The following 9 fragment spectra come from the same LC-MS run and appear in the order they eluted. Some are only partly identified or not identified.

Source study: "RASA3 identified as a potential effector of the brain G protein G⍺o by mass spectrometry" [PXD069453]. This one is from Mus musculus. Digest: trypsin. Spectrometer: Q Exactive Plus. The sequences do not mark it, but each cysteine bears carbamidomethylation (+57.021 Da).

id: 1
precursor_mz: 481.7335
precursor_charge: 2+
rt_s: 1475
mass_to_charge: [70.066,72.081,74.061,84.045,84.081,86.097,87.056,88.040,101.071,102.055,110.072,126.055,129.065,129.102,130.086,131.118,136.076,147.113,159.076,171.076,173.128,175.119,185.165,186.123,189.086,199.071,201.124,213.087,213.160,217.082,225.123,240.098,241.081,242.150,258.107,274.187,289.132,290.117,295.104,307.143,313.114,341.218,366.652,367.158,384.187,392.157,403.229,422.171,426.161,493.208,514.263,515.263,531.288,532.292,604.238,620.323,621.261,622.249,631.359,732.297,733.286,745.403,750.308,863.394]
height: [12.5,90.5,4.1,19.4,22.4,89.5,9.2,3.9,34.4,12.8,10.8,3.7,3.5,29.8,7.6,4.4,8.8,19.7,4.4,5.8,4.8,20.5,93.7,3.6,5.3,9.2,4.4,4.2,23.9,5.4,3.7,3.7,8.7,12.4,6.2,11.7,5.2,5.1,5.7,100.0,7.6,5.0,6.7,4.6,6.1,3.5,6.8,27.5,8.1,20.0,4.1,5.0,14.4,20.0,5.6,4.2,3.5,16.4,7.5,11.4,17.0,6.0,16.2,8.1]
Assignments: y1 = 147.113, y2 = 307.143, y3 = 422.171, y4 = 493.208, y5 = 622.249, y6 = 750.308, y7 = 863.394, b2 = 213.160, b3 = 341.218, y1-H2O = 129.102, y1-NH3 = 130.086, y2-H2O = 289.132, y2-NH3 = 290.117, y5-H2O = 604.238, y6-H2O = 732.297, y6-NH3 = 733.286, y6-H2O^2 = 366.652, a2 = 185.165, internal QE-H2O = 240.098, internal LQ = 242.150, internal QE = 258.107, V immonium = 72.081, E-H2O immonium = 84.045, K-NH3 immonium = 84.081, L/I immonium = 86.097, Q immonium = 101.071, E immonium = 102.055
Proposed sequence: VLQEAN(deam)CK
Chance of being right: 99%
PTMs: deamidation on N6
Explained intensity: 73%
Taxon: Mus musculus
Residues whose order the peaks leave open: none

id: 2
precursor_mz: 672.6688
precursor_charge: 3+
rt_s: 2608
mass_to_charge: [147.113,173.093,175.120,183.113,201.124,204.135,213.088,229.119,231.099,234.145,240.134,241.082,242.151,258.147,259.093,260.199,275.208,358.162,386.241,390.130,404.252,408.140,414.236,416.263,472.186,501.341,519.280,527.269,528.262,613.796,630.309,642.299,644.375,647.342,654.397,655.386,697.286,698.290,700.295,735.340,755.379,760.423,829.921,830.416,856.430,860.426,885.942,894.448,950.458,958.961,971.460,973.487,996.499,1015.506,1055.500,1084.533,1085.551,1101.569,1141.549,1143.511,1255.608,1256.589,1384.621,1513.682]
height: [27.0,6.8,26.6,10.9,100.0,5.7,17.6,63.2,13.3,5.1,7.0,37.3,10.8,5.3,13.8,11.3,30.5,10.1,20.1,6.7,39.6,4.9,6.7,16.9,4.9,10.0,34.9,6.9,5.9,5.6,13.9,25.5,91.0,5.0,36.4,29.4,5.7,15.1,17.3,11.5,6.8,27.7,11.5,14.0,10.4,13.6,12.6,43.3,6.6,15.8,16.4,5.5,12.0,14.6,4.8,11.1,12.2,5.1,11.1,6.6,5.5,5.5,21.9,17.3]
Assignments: y1 = 147.113, y2 = 275.208, y3 = 404.252, y4 = 519.280, y5 = 647.342, y6 = 760.423, y13^2 = 829.921, y14^2 = 894.448, y15^2 = 958.961, b2 = 229.119, b3 = 358.162, b9 = 1143.511, b10 = 1256.589, y3-H2O = 386.241, y5-NH3 = 630.309, y14-NH3^2 = 885.942, y15-NH3^2 = 950.458, a2 = 201.124, internal EE-CO = 231.099, internal EK-H2O = 240.134, internal EE-H2O = 241.082, internal QI = 242.151, internal EK = 258.147, internal EE = 259.093, y13^2 isotope = 830.416
Proposed sequence: VEEEEERNQILQN(deam)EKK
Chance of being right: 99%
PTMs: deamidation on N13
Explained intensity: 51%
Taxon: Mus musculus
Residues whose order the peaks leave open: E4-Q9

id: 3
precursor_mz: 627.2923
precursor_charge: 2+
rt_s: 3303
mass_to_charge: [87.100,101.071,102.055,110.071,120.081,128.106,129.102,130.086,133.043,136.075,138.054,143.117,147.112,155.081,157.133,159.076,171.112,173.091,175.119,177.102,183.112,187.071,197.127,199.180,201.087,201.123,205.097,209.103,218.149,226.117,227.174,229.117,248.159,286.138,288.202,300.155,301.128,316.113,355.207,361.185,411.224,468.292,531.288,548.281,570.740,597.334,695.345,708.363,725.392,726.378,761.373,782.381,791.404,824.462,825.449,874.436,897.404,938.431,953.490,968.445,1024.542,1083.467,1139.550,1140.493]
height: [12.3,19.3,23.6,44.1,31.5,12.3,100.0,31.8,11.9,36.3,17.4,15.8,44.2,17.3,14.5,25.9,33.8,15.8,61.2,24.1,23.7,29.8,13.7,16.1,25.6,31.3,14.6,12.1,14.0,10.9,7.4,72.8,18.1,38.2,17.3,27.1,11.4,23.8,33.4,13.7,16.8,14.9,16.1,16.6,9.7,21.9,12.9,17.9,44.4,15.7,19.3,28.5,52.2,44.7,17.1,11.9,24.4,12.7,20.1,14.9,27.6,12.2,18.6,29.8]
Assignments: y1 = 147.112, y2 = 248.159, y3 = 411.224, y4 = 548.281, y5 = 695.345, y6 = 782.381, y7 = 897.404, y8 = 968.445, y9 = 1083.467, y10 = 1140.493, b2 = 171.112, b3 = 286.138, y1-H2O = 129.102, y1-NH3 = 130.086, a2 = 143.117, H immonium = 110.071, F immonium = 120.081, Y immonium = 136.075
Proposed sequence: LGN(deam)ADSFHYTK
Chance of being right: 99%
PTMs: deamidation on N3
Explained intensity: 35%
Taxon: Mus musculus
Residues whose order the peaks leave open: none

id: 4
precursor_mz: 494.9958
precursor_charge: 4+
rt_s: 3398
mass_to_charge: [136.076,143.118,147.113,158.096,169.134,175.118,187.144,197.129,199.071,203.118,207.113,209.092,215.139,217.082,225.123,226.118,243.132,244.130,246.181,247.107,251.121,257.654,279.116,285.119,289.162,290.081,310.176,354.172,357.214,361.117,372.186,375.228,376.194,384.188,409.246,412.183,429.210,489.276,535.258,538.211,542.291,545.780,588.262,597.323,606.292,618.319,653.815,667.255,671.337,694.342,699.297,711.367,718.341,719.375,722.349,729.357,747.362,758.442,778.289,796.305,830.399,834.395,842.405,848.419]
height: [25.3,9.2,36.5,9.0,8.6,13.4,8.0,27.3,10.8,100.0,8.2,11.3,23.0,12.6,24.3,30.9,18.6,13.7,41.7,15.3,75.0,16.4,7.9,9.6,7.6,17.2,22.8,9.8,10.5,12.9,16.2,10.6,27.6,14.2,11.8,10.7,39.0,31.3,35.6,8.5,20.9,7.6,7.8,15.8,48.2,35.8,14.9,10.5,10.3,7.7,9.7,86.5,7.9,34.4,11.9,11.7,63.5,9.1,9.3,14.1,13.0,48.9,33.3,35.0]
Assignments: y1 = 147.113, y2 = 246.181, y3 = 375.228, y4 = 535.258, y5 = 606.292, y6 = 719.375, y7 = 848.419, y9^2 = 545.780, y11^2 = 653.815, y12^2 = 718.341, b2 = 244.130, b3 = 372.186, b4 = 429.210, b5 = 542.291, b6 = 671.337, y3-H2O = 357.214, b2-H2O = 226.118, b4-NH3 = 412.183, internal ACE = 361.117
Proposed sequence: N(deam)KQGLETDNKELACEVK
Chance of being right: 85%
Alternatives: NKQ(deam)GLETDNKELACEVK [10%]
PTMs: deamidation on N1
Explained intensity: 31%
Taxon: Mus musculus
Residues whose order the peaks leave open: N1-K2, T7-D8, N9-K10

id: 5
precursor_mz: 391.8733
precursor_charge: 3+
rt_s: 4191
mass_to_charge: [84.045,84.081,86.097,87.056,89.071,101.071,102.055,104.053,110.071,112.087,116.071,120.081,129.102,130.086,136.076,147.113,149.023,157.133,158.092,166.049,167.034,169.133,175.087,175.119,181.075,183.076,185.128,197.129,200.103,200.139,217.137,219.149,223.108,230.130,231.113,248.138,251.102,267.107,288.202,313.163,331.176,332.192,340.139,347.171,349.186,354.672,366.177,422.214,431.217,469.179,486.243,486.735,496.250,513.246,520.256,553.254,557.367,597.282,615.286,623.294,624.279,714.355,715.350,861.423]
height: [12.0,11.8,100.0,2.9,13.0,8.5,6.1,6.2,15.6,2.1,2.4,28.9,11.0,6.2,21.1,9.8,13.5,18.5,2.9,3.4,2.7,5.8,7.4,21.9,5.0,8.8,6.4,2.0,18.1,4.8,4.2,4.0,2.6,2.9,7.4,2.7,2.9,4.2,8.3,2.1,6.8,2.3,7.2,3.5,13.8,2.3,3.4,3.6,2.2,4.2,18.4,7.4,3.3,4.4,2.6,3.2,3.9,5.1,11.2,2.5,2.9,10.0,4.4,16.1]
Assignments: y1 = 147.113, y2 = 349.186, y3 = 486.243, y4 = 615.286, y5 = 714.355, y6 = 861.423, y6^2 = 431.217, b2 = 185.128, y1-H2O = 129.102, y1-NH3 = 130.086, y2-H2O = 331.176, y4-H2O = 597.282, y6-H2O^2 = 422.214, y7-NH3^2 = 486.735, a2 = 157.133, internal AQ = 200.103, internal EH = 267.107, internal HW(ox) = 340.139, internal AQF = 347.171, internal VEH = 366.177, internal EHW(ox) = 469.179, internal FVEH = 513.246, E-H2O immonium = 84.045, K-NH3 immonium = 84.081, L/I immonium = 86.097, Q immonium = 101.071, E immonium = 102.055, H immonium = 110.071, F immonium = 120.081
Proposed sequence: LAQFVEHW(ox)K
Chance of being right: 75%

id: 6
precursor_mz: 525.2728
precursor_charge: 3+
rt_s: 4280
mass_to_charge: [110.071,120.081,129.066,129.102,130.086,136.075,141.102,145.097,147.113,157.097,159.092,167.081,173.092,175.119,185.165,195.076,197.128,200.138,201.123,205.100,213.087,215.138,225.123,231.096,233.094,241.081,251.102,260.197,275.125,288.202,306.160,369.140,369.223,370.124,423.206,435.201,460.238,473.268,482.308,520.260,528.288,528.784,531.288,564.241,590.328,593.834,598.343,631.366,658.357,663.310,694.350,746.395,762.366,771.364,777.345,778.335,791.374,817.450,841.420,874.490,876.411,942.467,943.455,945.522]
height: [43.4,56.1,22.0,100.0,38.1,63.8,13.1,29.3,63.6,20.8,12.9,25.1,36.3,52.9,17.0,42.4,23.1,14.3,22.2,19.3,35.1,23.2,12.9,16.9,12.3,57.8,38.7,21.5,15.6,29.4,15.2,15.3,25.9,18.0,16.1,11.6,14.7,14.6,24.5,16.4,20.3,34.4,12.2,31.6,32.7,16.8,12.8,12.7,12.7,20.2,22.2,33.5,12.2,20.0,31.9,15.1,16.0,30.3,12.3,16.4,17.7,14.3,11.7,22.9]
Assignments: y1 = 147.113, y2 = 260.197, y5 = 631.366, y6 = 746.395, y7 = 874.490, y8 = 945.522, y8^2 = 473.268, y10^2 = 593.834, y11^2 = 658.357, y1-H2O = 129.102, y1-NH3 = 130.086, y9-H2O^2 = 528.288, y9-NH3^2 = 528.784, b2-H2O = 241.081, b3-H2O = 370.124, a2 = 231.096
Proposed sequence: EEELQAKDEELLK
Chance of being right: 99%
PTMs: none
Explained intensity: 31%
Taxon: Mus musculus
Specificity: one end was not made by the enzyme
Residues whose order the peaks leave open: L4-Q5, E9-L11

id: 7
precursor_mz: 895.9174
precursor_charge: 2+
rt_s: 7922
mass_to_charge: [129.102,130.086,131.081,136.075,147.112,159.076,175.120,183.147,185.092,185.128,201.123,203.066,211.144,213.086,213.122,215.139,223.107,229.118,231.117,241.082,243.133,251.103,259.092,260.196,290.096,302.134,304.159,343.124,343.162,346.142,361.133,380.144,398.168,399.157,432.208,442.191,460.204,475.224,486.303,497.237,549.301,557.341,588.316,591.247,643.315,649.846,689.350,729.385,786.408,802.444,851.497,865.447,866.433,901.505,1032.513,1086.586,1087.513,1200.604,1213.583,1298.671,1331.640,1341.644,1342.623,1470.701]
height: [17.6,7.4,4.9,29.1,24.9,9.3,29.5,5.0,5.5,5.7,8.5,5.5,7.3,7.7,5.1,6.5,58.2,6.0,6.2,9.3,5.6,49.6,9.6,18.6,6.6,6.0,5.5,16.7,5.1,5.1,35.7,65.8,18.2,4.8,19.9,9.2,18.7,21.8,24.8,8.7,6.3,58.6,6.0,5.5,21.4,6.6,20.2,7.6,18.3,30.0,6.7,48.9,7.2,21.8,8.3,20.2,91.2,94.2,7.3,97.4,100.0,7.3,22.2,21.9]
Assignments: y1 = 175.120, y4 = 486.303, y5 = 557.341, y7 = 729.385, y8 = 786.408, y11 = 1087.513, y12 = 1200.604, y13 = 1331.640, b2 = 159.076, b4 = 361.133, b5 = 460.204, b6 = 591.247, b4-H2O = 343.124, b5-H2O = 442.191, a2 = 131.081, a5 = 432.208, internal SSD = 290.096, internal SDV = 302.134, internal DVM = 346.142
Proposed sequence: ASSDVMLN(-nh3)GFGGDAPTLR
Chance of being right: 70%

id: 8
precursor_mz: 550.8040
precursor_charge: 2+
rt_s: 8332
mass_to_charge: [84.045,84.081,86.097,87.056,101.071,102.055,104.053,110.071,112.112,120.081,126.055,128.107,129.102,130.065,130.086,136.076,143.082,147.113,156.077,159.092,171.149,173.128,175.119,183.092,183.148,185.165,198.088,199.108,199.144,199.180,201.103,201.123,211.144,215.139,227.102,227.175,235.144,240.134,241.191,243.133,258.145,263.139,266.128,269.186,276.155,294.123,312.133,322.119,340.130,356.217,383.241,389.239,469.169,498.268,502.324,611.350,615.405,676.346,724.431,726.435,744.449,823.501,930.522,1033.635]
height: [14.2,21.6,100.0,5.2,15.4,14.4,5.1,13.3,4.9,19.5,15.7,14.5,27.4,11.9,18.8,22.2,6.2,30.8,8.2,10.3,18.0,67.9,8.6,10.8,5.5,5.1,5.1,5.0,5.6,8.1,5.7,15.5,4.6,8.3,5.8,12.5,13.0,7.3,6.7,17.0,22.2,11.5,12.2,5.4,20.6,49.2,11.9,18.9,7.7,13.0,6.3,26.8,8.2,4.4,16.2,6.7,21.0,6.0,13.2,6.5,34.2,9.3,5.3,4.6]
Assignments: y1 = 147.113, y2 = 276.155, y3 = 389.239, y4 = 502.324, y5 = 615.405, y6 = 744.449, y7 = 930.522, y1-H2O = 129.102, y1-NH3 = 130.086, y2-H2O = 258.145, y6-H2O = 726.435, b2-NH3 = 340.130, b3-NH3 = 469.169, a1 = 143.082, internal ELL = 356.217, E-H2O immonium = 84.045, K-NH3 immonium = 84.081, L/I immonium = 86.097, Q immonium = 101.071, E immonium = 102.055, W immonium = 159.092
Proposed sequence: (ac)-QWELLLEK
Chance of being right: 85%
PTMs: acetylation on the N-terminus
Explained intensity: 46%
Taxon: Mus musculus
Residues whose order the peaks leave open: none

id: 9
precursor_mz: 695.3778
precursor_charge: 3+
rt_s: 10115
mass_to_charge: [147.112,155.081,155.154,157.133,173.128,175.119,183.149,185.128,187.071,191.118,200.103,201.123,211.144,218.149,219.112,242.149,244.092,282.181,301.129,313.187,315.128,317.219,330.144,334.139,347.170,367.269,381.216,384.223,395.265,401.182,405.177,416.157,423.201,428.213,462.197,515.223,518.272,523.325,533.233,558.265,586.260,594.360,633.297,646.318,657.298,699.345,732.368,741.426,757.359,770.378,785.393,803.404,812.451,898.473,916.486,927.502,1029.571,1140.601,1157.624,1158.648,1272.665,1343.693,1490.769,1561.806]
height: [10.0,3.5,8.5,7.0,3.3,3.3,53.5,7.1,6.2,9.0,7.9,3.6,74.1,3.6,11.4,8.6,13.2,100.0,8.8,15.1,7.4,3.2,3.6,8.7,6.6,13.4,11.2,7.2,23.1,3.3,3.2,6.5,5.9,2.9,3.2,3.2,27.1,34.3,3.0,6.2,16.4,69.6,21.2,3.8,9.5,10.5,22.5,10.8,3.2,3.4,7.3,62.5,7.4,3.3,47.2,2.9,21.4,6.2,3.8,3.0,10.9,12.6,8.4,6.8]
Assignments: y1 = 147.112, y2 = 218.149, y3 = 381.216, y4 = 518.272, y5 = 633.297, y6 = 732.368, y7 = 803.404, y8 = 916.486, y9 = 1029.571, y10 = 1157.624, y11 = 1272.665, y12 = 1343.693, y13 = 1490.769, y14 = 1561.806, b2 = 211.144, b3 = 282.181, b4 = 395.265, b5 = 523.325, b6 = 594.360, b7 = 741.426, b9 = 927.502, y2-NH3 = 201.123, y7-H2O = 785.393, y8-H2O = 898.473, y10-NH3 = 1140.601, a2 = 183.149, a4 = 367.269, internal AL-CO = 157.133, internal AL = 185.128, internal AD = 187.071, internal AF-CO = 191.118, internal QA = 200.103, internal AF = 219.112, internal LQ = 242.149, internal DQ = 244.092, internal HY = 301.129, internal ALQ = 313.187, internal ADQ = 315.128, internal FAD = 334.139, internal QAF = 347.170, internal AALQ = 384.223, internal AFAD = 405.177, internal DHY = 416.157, internal AVDH = 423.201, internal ADQL = 428.213, internal FADQ = 462.197, internal VDHY = 515.223
Proposed sequence: (+26)-IAALQAFADQLIAVDHYAK
Chance of being right: 90%
PTMs: an acetaldehyde adduct on the N-terminus
Explained intensity: 90%
Taxon: Mus musculus
Residues whose order the peaks leave open: I1-A2